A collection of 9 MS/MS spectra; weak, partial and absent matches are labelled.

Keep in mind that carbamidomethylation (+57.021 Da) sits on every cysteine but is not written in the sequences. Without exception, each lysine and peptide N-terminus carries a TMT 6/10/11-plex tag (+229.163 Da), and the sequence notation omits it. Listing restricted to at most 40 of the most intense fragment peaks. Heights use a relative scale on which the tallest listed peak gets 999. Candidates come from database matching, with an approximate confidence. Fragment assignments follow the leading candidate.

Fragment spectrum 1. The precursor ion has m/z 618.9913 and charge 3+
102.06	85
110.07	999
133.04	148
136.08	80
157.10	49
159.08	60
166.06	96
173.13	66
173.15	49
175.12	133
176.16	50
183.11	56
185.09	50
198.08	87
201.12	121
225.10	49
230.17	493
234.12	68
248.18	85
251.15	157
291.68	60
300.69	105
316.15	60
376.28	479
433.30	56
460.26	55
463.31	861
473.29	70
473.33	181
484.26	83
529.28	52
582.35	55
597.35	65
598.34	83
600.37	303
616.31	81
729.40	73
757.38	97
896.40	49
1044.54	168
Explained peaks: 376.28 (y1); 463.31 (y2); 600.37 (y3); 300.69 (y3^2); 460.26 (b2); 582.35 (y3-H2O); 291.68 (y3-H2O^2); 529.28 (b3-H3PO4); 616.31 (b4-H3PO4); 729.40 (b5-H3PO4); 896.40 (b6-H2O); 1044.54 (b8-H3PO4); 173.13 (internal-SL-CO); 183.11 (internal-SL-H2O); 201.12 (internal-SL); 225.10 (internal-HS); 251.15 (internal-IH); 316.15 (internal-SLD); 102.06 (Imm-E); 110.07 (Imm-H); 230.17 (whole tag)
Assignment: TES(+79.97)SLSLDIHSK
Confidence: medium
Alternatives: TESS(+79.97)LSLDIHSK, very low
The peaks do not settle the modification site.
Source protein: Signal-induced proliferation-associated 1-like protein 1 (SIPA1L1, O43166)
Species: Homo sapiens
Precursor neutral mass: 1853.952 Da

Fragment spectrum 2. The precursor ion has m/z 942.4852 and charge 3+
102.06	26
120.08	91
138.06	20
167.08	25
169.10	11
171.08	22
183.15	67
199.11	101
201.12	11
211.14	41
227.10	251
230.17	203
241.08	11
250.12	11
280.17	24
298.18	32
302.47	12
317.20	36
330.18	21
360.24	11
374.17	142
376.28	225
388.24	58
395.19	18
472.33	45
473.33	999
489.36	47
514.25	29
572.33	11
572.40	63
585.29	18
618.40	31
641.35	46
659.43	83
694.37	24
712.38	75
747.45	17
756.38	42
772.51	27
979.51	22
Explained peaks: nothing assigned
Assignment: none found
Precursor neutral mass: 2824.434 Da

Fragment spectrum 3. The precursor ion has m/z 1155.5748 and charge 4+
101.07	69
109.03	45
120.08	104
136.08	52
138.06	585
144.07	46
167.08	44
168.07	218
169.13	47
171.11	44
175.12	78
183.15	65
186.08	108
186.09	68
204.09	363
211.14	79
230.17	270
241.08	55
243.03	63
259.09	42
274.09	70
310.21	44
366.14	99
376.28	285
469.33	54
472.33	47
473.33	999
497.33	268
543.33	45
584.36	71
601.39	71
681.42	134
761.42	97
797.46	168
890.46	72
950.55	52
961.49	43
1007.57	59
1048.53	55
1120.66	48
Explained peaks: nothing assigned
Assignment: none found
Precursor neutral mass: 4618.270 Da

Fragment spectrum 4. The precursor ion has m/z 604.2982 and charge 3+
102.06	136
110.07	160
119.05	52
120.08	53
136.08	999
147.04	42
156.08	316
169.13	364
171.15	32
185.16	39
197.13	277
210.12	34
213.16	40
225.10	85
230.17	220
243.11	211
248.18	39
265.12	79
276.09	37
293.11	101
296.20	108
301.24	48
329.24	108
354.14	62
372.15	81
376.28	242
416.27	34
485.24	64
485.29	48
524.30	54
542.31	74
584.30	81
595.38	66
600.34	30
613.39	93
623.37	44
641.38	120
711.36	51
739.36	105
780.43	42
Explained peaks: 156.08 (y1); 243.11 (y2); 372.15 (y3); 485.24 (y4); 584.30 (y5); 780.43 (y7); 329.24 (b1); 416.27 (b2); 739.36 (b5); 225.10 (y2-H2O); 354.14 (y3-H2O); 485.29 (b3-H3PO4); 542.31 (b4-H3PO4); 641.38 (b5-H3PO4); 301.24 (a1); 711.36 (a5); 169.13 (internal-PV-CO); 185.16 (internal-VI-CO); 197.13 (internal-PV); 213.16 (internal-VI); 265.12 (internal-YE-CO); 293.11 (internal-YE); 296.20 (internal-PVV); 102.06 (Imm-E); 110.07 (Imm-H); 136.08 (Imm-Y); 230.17 (whole tag)
Assignment: VSS(+79.97)GVYEPVVIESH
Confidence: fairly high
Alternatives: VS(+79.97)SGVYEPVVIESH, very low
The peaks do not settle the modification site.
Mods: phosphorylation on S3
Source protein: Early estrogen-induced gene 1 protein (EEIG1, Q5T9C2)
Species: Homo sapiens
Precursor neutral mass: 1809.873 Da

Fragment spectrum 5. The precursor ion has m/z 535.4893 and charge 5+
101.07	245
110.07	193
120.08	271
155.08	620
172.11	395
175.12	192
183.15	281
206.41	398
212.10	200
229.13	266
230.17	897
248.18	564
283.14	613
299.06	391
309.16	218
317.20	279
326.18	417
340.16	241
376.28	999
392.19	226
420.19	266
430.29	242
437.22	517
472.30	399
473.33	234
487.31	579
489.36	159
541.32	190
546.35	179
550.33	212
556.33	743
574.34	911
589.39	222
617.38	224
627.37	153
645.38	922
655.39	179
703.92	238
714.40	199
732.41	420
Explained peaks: nothing assigned
Assignment: no reliable match
Precursor neutral mass: 2672.410 Da

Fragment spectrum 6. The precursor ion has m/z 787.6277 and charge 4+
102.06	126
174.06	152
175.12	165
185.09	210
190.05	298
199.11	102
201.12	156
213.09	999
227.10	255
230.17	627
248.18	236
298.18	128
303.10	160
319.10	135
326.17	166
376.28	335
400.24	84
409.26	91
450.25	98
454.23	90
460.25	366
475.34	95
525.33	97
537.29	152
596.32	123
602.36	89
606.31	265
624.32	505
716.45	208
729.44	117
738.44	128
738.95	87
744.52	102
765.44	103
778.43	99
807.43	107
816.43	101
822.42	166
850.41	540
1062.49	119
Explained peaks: nothing assigned
Assignment: no peptide assigned
Precursor neutral mass: 3146.482 Da

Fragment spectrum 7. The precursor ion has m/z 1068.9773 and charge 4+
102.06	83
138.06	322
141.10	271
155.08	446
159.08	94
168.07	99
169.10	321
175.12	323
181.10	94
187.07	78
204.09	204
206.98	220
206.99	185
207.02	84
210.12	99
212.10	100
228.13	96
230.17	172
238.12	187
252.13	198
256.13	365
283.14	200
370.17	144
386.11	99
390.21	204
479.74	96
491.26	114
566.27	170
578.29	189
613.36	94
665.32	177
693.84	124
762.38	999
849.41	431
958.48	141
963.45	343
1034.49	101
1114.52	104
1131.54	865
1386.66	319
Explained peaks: nothing assigned
Assignment: none found
Precursor neutral mass: 4271.880 Da

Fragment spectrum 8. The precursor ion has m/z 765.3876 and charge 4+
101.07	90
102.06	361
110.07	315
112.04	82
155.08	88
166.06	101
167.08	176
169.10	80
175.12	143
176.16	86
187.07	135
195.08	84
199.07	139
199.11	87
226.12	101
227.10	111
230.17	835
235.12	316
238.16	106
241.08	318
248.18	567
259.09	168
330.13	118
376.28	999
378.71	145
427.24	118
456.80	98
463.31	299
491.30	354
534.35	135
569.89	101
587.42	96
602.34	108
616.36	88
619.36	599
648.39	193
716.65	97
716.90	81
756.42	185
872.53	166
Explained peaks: nothing assigned
Assignment: no reliable match
Precursor neutral mass: 3057.521 Da

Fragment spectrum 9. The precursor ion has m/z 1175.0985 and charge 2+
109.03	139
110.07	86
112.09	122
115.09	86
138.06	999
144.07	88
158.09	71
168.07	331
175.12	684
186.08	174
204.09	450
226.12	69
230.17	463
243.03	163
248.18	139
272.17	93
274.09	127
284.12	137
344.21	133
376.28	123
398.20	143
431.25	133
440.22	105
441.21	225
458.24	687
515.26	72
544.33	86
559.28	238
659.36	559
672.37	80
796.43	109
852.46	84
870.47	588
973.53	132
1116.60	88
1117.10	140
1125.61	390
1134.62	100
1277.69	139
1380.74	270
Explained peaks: nothing assigned
Assignment: not identified
Precursor neutral mass: 2348.182 Da

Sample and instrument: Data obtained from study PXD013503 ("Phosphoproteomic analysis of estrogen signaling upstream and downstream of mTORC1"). Sample source (organism): Homo sapiens. Instrument | Q Exactive.